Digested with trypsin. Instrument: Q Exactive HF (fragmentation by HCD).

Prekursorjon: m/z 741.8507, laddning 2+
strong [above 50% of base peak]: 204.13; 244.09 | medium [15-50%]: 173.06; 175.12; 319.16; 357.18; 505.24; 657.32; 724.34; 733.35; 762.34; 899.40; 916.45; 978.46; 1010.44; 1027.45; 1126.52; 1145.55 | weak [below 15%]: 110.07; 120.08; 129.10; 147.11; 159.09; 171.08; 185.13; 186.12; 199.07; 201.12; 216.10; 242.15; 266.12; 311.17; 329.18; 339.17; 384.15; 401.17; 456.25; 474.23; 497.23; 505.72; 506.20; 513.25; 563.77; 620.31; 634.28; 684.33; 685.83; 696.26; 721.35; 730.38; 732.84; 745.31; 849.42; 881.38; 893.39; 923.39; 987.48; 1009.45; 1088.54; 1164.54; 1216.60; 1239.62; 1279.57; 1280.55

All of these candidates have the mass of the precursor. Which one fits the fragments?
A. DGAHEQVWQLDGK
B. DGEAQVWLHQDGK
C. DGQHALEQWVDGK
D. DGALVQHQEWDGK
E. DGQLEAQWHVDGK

D
Matched fragment ions of the b and y series: 11 for A, 7 for B, 7 for C, 21 for D and 7 for E.

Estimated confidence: confident
Assignments:
  244.09 b3
  204.13 y2
  899.40 y7
  357.18 b4
  173.06 b2
  1010.44 y8-17
  1126.52 y9
  1027.45 y8
  733.35 p-17^2
  505.24 y4
  319.16 y3
  978.46 b9
  762.34 y6
  634.28 y5
  1009.45 y8-18
  129.10 y1-18
  147.11 y1
  1279.57 b11
  110.07 imm H
  745.31 y6-17
  620.31 y10^2
  266.12 int. QH
  339.17 b4-18
  329.18 a4
  216.10 a3
  186.12 y2-18
  505.72 y8-17^2
  684.33 y12^2
  849.42 b8
  456.25 b5
  242.15 int. GAL
  159.09 imm W
  1164.54 b10
  732.84 p-18^2
  1239.62 y10
  185.13 int. AL
  563.77 y9^2
  881.38 y7-18